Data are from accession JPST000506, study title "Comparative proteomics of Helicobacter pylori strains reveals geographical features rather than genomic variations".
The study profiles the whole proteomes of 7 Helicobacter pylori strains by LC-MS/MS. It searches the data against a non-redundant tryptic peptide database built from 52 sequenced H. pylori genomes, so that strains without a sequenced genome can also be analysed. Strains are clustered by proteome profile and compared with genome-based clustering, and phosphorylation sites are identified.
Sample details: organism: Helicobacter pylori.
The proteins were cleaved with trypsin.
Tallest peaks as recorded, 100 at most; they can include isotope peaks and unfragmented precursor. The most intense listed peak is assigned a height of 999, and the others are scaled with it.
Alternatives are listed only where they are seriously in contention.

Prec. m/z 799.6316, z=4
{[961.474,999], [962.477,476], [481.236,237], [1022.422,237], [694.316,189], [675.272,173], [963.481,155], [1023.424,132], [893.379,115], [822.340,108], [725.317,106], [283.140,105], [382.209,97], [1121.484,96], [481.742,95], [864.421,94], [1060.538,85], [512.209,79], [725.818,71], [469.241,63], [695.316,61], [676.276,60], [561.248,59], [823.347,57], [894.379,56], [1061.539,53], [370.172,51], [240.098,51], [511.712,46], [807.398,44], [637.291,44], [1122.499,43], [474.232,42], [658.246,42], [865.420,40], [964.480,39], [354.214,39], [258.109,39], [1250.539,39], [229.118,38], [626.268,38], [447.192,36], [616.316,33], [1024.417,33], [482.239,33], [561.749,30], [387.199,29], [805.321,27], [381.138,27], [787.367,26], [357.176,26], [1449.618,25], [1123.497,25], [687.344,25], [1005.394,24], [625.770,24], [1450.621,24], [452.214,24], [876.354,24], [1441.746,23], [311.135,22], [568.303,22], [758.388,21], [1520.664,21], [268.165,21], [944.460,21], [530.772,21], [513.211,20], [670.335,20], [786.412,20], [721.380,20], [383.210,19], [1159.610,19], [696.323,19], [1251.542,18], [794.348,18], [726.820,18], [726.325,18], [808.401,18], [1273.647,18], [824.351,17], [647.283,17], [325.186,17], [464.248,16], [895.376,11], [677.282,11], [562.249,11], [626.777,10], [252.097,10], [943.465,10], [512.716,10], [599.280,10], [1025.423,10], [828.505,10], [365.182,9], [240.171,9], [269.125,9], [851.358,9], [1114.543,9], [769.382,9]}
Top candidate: (cam)-NPENYFAEVEQAAFSPANVVPGIGYSPDR
Match confidence: 0.50
Alternative assignments: NPE(cam)NYFAEVEQAAFSPANVVPGIGYSPDR 0.10; another sequence or form 0.40
Too few site-determining ions to place the modification firmly.
Precursor neutral mass: 3194.497 Da
Peak identities for the leading candidate:
y3 +PDR 387.199
y4 +S 474.232
y5 +Y 637.291
y6 +G 694.316
y7 +I 807.398
y8 +G 864.421
y9 +P 961.474
y9 2+ 481.236
y10 +V 1060.538
y10 2+ 530.772
y11 +V 1159.610
y12 +N 1273.647
y14 +PA 1441.746
y14 2+ 721.380
b2 +(cam)-NP 269.125
b4 +EN 512.209
b5 +Y 675.272
b6 +F 822.340
b7 +A 893.379
b8 +E 1022.422
b9 +V 1121.484
b10 +E 1250.539
b12 +QA 1449.618
b13 +A 1520.664
y9-H2O 943.465
b2-NH3 252.097
b3-NH3 381.138
b5-NH3 658.246
b6-NH3 805.321
b7-NH3 876.354
b8-NH3 1005.394
a3 370.172
a5 647.283
a6 794.348
int EV 229.118
int EQ-H2O 240.098
int EQ 258.109
int PGI 268.165
int PAN 283.140
int YF 311.135
int PGIG 325.186
int VEQ 357.176
int PANV 382.209
int PANV M+1 383.210
y9 2+ M+1 481.742
y9 2+ M+2 482.239
b4 M+1 513.211
b5 M+1 676.276
b5 M+2 677.282
y6 M+1 695.316
y6 M+2 696.323
y7 M+1 808.401
b6 M+1 823.347
b6 M+2 824.351
y8 M+1 865.420
b7 M+1 894.379
b7 M+2 895.376
y9 M+1 962.477
y9 M+2 963.481
y9 M+3 964.480
b8 M+1 1023.424
b8 M+2 1024.417
b8 M+3 1025.423
y10 M+1 1061.539
b9 M+1 1122.499
b9 M+2 1123.497
b10 M+1 1251.542
b12 M+1 1450.621